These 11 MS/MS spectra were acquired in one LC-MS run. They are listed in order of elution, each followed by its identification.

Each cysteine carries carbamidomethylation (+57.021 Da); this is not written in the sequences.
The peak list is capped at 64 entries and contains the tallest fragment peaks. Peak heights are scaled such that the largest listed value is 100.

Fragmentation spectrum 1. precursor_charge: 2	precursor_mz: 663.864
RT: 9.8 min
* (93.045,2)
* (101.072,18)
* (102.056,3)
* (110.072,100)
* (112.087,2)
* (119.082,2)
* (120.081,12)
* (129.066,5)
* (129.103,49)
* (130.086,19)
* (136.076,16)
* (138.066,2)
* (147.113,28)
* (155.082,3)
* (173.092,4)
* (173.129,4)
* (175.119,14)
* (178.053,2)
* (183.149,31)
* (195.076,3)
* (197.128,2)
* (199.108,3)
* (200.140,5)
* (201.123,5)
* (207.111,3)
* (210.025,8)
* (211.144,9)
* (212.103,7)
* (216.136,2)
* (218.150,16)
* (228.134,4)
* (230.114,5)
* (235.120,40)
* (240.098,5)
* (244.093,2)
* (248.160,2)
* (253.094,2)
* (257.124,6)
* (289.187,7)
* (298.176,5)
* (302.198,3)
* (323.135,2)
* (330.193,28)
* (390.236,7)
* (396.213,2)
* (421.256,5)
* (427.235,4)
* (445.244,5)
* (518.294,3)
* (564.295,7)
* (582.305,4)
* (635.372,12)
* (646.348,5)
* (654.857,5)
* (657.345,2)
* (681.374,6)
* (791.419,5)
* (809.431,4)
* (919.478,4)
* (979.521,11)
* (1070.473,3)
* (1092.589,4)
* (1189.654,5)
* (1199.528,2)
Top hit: HPISFVQQTAAK (99%)
Protein match: Peptidase A1 domain-containing protein (LOC100791245, K7MQS3)
Protein's organism: Glycine max
Precursor neutral mass: 1325.713 Da
What each peak is: 101.072 Q immonium; 110.072 H immonium; 120.081 F immonium; 129.103 y1-H2O+; 130.086 y1-NH3+; 147.113 y1+; 155.082 int TA-H2O; 173.092 int TA; 183.149 int PI-CO; 200.140 y2-H2O+; 201.123 y2-NH3+; 211.144 int PI; 212.103 int QT-H2O; 218.150 y2+; 228.134 int VQ; 230.114 int QT; 235.120 b2+; 257.124 int QQ; 289.187 y3+; 298.176 int PIS; 330.193 b3-H2O+; 390.236 y4+; 396.213 b7-H2O++; 445.244 int PISF; 518.294 y5+; 564.295 b5-H2O+; 582.305 b5+; 646.348 y6+; 654.857 p-H2O++; 681.374 b6+; 791.419 b7-H2O+; 809.431 b7+; 919.478 b8-H2O+; 979.521 y9+; 1189.654 y11+

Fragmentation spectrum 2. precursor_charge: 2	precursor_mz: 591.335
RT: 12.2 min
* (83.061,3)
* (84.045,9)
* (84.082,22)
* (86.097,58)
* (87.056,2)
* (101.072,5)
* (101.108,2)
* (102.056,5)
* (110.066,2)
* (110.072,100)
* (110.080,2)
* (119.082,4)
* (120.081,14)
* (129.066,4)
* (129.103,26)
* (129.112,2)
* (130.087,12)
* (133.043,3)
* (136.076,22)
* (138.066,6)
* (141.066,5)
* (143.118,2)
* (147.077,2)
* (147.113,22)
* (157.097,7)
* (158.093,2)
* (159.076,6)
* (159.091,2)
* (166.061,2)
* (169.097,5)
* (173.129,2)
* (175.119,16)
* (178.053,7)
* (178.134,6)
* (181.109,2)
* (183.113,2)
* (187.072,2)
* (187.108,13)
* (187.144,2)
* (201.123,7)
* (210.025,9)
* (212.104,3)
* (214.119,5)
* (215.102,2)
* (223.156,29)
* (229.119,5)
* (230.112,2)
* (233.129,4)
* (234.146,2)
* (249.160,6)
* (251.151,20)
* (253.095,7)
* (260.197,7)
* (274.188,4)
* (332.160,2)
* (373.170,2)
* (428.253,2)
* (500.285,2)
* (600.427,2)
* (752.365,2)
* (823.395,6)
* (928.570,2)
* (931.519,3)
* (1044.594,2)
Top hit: HLSGLDEAVLK (90%)
Precursor neutral mass: 1180.655 Da
What each peak is: 84.045 E-H2O immonium; 84.082 K-NH3 immonium; 86.097 L/I immonium; 101.108 K immonium; 102.056 E immonium; 110.072 H immonium; 129.103 y1-H2O+; 130.087 y1-NH3+; 147.113 y1+; 173.129 int LS-CO; 183.113 int LS-H2O; 201.123 int LS; 223.156 a2+; 229.119 int LD; 251.151 b2+; 260.197 y2+; 373.170 int SGLD; 752.365 b7+; 823.395 b8+; 931.519 y9+; 1044.594 y10+

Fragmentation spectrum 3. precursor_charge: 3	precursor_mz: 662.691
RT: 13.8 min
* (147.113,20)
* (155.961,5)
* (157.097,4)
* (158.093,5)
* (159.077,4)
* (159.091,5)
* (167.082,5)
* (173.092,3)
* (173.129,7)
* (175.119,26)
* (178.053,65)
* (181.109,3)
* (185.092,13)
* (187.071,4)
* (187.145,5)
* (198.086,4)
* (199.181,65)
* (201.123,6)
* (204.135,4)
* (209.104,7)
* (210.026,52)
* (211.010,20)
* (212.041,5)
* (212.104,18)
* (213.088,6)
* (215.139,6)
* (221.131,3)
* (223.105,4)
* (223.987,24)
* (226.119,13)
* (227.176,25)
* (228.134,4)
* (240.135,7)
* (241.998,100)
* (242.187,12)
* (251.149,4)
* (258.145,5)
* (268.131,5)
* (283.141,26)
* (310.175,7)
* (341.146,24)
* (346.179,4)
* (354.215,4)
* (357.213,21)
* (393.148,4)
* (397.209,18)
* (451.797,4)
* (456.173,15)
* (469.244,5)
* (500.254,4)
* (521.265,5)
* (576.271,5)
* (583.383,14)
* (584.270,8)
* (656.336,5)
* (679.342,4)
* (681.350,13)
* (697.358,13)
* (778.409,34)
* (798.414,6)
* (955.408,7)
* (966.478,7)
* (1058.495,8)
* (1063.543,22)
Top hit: LILKDPQDPSTPNAVSYK (99%)
Precursor neutral mass: 1985.051 Da
What each peak is: 147.113 y1+; 199.181 a2+; 227.176 b2+; 240.135 int AVS-H2O; 258.145 int AVS; 283.141 int PNA; 310.175 y2+; 341.146 int DPQ; 357.213 int LKD; 397.209 y3+; 456.173 int DPQD; 469.244 int KDPQ; 583.383 b5+; 681.350 y6+; 778.409 y7+; 966.478 y9+; 1063.543 y10+

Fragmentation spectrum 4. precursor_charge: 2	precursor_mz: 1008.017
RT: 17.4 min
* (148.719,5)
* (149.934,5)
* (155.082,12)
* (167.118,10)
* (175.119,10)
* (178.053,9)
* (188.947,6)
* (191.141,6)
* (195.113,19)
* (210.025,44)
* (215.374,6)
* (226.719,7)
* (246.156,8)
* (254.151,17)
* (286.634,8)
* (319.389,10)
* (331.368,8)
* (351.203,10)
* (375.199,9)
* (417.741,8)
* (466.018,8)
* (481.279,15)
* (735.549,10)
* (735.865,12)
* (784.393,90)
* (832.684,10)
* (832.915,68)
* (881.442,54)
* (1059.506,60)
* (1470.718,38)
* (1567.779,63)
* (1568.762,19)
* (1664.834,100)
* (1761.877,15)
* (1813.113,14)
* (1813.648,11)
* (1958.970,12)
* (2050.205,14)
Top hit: VGPPPPPSGGLPGTLNSDEAR (90%)
Protein match: 16 kDa subunit of oxygen evolving system of photosystem II (C6SXP3)
Protein's organism: Glycine max
Precursor neutral mass: 2014.019 Da
What each peak is: 155.082 int GP; 167.118 int PP-CO; 175.119 y1+; 195.113 int PP; 246.156 y2+; 254.151 b3+; 351.203 b4+; 375.199 y3+; 735.865 y15++; 784.393 y16++; 832.915 y17++; 881.442 y18++; 1059.506 y10+; 1470.718 y15+; 1567.779 y16+; 1664.834 y17+; 1761.877 y18+

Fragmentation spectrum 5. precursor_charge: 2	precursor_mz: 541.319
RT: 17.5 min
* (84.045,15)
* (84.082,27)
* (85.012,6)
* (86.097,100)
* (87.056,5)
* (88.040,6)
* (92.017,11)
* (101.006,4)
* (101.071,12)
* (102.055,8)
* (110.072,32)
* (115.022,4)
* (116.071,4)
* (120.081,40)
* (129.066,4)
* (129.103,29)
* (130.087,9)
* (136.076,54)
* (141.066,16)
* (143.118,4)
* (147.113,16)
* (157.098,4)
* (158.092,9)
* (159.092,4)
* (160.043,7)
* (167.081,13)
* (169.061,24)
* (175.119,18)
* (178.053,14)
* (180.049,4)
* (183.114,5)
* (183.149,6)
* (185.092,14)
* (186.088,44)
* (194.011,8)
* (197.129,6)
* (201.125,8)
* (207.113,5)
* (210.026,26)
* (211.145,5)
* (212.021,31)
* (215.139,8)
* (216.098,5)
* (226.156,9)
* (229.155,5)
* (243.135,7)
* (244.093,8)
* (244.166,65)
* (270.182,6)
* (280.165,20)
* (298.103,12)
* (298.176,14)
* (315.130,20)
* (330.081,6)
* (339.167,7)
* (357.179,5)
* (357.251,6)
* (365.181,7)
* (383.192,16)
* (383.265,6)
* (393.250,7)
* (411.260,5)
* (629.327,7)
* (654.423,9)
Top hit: ANEILPSIPK (99%)
Precursor neutral mass: 1080.623 Da
What each peak is: 84.045 E-H2O immonium; 84.082 K-NH3 immonium; 86.097 L/I immonium; 87.056 N immonium; 102.055 E immonium; 129.103 y1-H2O+; 130.087 y1-NH3+; 147.113 y1+; 158.092 a2+; 169.061 b2-NH3+; 186.088 b2+; 226.156 y2-H2O+; 244.166 y2+; 280.165 int LPS-H2O; 298.103 b3-NH3+; 298.176 int LPS; 315.130 b3+; 339.167 int NEI-H2O; 357.179 int NEI; 357.251 y3+; 411.260 int ILPS; 654.423 y6+

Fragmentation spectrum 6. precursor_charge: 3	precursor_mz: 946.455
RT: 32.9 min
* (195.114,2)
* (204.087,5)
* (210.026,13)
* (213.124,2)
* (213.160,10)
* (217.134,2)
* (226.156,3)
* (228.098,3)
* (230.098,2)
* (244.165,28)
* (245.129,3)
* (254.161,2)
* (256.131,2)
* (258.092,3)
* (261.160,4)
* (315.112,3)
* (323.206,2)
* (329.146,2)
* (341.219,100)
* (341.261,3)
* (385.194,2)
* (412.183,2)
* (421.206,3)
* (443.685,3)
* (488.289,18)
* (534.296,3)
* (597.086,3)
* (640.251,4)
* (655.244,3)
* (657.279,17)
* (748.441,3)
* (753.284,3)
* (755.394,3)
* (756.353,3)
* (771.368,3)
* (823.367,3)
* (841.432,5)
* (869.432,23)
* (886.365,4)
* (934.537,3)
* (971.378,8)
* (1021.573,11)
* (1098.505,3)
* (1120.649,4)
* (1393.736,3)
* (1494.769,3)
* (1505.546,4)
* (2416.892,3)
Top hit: IVPRECNPCGCTGSEVSSVFIFPPK (99%)
Precursor neutral mass: 2836.343 Da
What each peak is: 195.114 int PP; 213.160 b2+; 217.134 int FP-CO; 226.156 y2-H2O+; 230.098 int PC-CO; 244.165 y2+; 245.129 int FP; 254.161 int PR; 258.092 int PC; 261.160 int FI; 315.112 int PCG; 323.206 y3-H2O+; 341.219 y3+; 421.206 int SSVF; 488.289 y4+; 657.279 int PRECN; 748.441 y6+; 755.394 b6+; 841.432 a7+; 869.432 b7+; 934.537 y8+; 1021.573 y9+; 1120.649 y10+; 1393.736 y13+; 1494.769 y14+

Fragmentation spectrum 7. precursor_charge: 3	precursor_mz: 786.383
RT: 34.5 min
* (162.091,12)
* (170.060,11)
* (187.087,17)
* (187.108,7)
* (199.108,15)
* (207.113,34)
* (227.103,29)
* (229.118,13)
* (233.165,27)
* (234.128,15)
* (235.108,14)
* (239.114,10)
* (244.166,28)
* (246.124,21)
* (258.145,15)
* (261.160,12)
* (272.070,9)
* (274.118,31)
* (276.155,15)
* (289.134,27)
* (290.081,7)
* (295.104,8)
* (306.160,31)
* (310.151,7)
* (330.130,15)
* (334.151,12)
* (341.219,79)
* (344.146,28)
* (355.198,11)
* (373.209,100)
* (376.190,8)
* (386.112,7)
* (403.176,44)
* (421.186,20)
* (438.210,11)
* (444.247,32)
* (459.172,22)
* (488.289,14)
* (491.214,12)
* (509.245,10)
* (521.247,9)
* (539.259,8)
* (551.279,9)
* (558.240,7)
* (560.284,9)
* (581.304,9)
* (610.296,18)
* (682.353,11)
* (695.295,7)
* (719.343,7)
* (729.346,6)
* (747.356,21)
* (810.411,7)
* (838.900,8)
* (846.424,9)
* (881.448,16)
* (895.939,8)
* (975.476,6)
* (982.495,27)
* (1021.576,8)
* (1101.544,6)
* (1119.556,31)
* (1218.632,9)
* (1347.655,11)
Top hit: FSWFIDDVEVHTAQTHAPEK (99%)
Precursor neutral mass: 2356.127 Da
What each peak is: 187.108 y3++; 199.108 int PE-CO; 207.113 a2+; 227.103 int PE; 229.118 int ID; 233.165 int FI-CO; 235.108 b2+; 239.114 int HT; 246.124 int SW-CO; 258.145 y2-H2O+; 261.160 int FI; 274.118 int SW; 276.155 y2+; 310.151 int HTA; 330.130 int DDV; 344.146 int IDD; 355.198 y3-H2O+; 373.209 y3+; 376.190 int FID; 403.176 b3-H2O+; 421.186 b3+; 438.210 int HTAQ; 444.247 y4+; 459.172 int DDVE; 491.214 int FIDD; 551.279 y10-H2O++; 560.284 y10++; 581.304 y5+; 682.353 y6+; 810.411 y7+; 838.900 y15++; 881.448 y8+; 982.495 y9+; 1101.544 y10-H2O+; 1119.556 y10+; 1218.632 y11+; 1347.655 y12+

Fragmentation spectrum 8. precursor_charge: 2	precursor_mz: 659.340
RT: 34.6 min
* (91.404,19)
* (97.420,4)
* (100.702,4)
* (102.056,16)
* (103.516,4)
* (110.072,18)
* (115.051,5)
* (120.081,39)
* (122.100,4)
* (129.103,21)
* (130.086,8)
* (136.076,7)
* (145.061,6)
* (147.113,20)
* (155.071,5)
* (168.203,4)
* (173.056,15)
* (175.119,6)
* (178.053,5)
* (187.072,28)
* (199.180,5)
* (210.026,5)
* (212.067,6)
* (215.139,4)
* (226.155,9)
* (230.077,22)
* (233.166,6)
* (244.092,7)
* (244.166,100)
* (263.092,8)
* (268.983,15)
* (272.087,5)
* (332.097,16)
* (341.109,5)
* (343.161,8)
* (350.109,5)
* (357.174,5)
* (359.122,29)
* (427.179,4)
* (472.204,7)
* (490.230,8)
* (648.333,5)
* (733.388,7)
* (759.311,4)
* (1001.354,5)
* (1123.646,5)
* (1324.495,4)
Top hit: DGGELIFGGIDPK (99%)
Protein match: Aspartic proteinase (LOC100776327, I1LAZ3)
Protein's organism: Glycine max
Precursor neutral mass: 1316.665 Da
What each peak is: 102.056 E immonium; 115.051 int GG; 120.081 F immonium; 129.103 y1-H2O+; 130.086 y1-NH3+; 145.061 a2+; 147.113 y1+; 173.056 b2+; 187.072 int GE; 212.067 b3-H2O+; 226.155 y2-H2O+; 230.077 b3+; 244.092 int GGE; 244.166 y2+; 341.109 b4-H2O+; 343.161 int GGID; 357.174 int GGEL; 359.122 b4+; 472.204 b5+; 733.388 y7+

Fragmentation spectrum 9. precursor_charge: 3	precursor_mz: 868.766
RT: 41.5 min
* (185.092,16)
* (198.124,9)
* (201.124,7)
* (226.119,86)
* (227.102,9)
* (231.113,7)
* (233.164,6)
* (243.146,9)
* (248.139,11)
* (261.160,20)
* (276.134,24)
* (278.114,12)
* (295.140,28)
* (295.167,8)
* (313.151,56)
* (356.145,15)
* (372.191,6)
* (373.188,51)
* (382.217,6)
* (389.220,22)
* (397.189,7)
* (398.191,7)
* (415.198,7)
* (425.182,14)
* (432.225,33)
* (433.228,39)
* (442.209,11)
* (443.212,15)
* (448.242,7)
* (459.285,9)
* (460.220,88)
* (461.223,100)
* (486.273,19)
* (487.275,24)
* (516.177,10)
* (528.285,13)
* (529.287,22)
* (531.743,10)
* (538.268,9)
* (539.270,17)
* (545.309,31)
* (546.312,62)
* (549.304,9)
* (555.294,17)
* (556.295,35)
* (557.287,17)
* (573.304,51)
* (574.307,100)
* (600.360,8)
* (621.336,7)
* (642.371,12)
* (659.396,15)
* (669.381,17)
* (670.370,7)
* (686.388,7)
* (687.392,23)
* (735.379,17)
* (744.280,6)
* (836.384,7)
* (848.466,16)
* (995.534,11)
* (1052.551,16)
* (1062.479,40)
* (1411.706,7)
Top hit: LAVEAHNIFGFETIPEECVEATK (90%)
Precursor neutral mass: 2603.276 Da
What each peak is: 448.242 y4+; 531.743 y9++; 621.336 b6+; 735.379 b7+; 836.384 y7+; 848.466 b8+; 995.534 b9+; 1052.551 b10+; 1062.479 y9+; 1411.706 b13-H2O+

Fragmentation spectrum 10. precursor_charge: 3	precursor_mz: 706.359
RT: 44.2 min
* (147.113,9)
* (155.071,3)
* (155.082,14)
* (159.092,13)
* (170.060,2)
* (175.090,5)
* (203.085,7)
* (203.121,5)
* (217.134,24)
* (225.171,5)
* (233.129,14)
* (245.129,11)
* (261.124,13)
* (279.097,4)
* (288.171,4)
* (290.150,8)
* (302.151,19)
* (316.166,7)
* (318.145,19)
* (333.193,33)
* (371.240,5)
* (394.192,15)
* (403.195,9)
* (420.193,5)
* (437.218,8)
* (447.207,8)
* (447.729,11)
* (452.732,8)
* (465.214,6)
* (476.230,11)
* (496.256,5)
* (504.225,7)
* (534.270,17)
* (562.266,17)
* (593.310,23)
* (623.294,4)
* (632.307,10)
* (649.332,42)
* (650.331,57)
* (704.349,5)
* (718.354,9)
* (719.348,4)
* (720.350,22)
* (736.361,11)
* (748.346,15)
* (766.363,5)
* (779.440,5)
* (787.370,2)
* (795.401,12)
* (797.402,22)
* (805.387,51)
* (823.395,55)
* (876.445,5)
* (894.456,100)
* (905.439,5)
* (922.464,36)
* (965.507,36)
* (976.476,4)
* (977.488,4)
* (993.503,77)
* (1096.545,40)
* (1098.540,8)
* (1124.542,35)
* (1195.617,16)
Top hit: RLTYDSSVAMVPFGPYWK (99%)
Precursor neutral mass: 2116.055 Da
What each peak is: 147.113 y1+; 155.082 int GP; 159.092 W immonium; 175.090 int AM-CO; 203.085 int AM; 217.134 int PF-CO; 233.129 int PY-CO; 245.129 int PF; 261.124 int PY; 279.097 int YD; 302.151 int PFG; 316.166 y2-NH3+; 318.145 int GPY; 333.193 y2+; 371.240 b3+; 403.195 b7-H2O++; 447.207 int PYW; 447.729 y7++; 452.732 b8-H2O++; 465.214 int FGPY; 496.256 y3+; 504.225 int GPYW; 562.266 int PFGPY; 593.310 y4+; 632.307 b5-NH3+; 649.332 b5+; 650.331 y5+; 718.354 b6-H2O+; 736.361 b6+; 748.346 int PFGPYW; 795.401 a7+; 797.402 y6+; 805.387 b7-H2O+; 823.395 b7+; 894.456 y7+; 905.439 b8-NH3+; 922.464 b8+; 965.507 a9+; 976.476 b9-NH3+; 993.503 b9+; 1096.545 a10+; 1124.542 b10+

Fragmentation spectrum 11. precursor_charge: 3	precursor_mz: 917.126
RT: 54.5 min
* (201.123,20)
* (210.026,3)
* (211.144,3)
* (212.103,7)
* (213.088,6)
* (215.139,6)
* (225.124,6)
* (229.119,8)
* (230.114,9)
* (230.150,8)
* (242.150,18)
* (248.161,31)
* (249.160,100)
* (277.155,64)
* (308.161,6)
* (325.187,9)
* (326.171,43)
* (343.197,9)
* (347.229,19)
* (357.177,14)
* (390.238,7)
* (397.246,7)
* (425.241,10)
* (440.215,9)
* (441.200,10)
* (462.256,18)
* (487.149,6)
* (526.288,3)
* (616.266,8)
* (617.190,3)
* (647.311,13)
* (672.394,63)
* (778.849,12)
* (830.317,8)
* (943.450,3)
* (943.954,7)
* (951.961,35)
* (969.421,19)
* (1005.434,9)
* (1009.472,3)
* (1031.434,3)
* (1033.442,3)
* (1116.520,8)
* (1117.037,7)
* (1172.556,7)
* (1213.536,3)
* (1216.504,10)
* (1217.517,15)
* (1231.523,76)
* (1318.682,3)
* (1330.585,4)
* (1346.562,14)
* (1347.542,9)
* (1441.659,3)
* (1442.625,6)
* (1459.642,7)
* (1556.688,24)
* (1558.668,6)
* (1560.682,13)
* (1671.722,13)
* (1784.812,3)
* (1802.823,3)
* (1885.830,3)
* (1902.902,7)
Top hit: LYIQTLDPENEDRLDFDPLDVTK (90%)
Precursor neutral mass: 2748.356 Da
What each peak is: 201.123 int VT; 211.144 int PL; 212.103 int QT-H2O; 213.088 int DP; 215.139 int TL; 229.119 int LD; 230.114 int QT; 230.150 y2-H2O+; 242.150 int IQ; 248.161 y2+; 249.160 a2+; 277.155 b2+; 325.187 int IQT-H2O; 326.171 int LDP; 343.197 int IQT; 347.229 y3+; 390.238 b3+; 425.241 int PLDV; 441.200 int DPLD; 462.256 y4+; 526.288 int PLDVT; 672.394 y6+; 943.450 y16-NH3++; 951.961 y16++; 1009.472 y17++; 1902.902 y16+

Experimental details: Source species: Glycine max. The study looks for proteins that associate with soybean isoflavone synthase 2 (GmIFS2) in stems infected with Sclerotinia sclerotiorum, to characterise the isoflavonoid metabolon linked to glyceollin biosynthesis. GmIFS2-YFP transgenic plants were pulled down with anti-GFP beads and compared with wild-type extracts spiked with recombinant YFP, with three biological replicates per group. Stem protein extract; anti-GFP magnetic bead co-IP; on-bead trypsin digestion; HLB cleanup; Easy-nLC 1000 C18 nano-LC, 150 min gradient; Q Exactive top-10 DDA, m/z 300–2000. The sample: strain: Williams 82; material: stem; genotype: GmIFS2-YFP transgenic; treatment: Sclerotinia sclerotiorum infection; extract: anti-GFP co-immunoprecipitation. Peptides were produced with trypsin as the protease. Run on Q Exactive.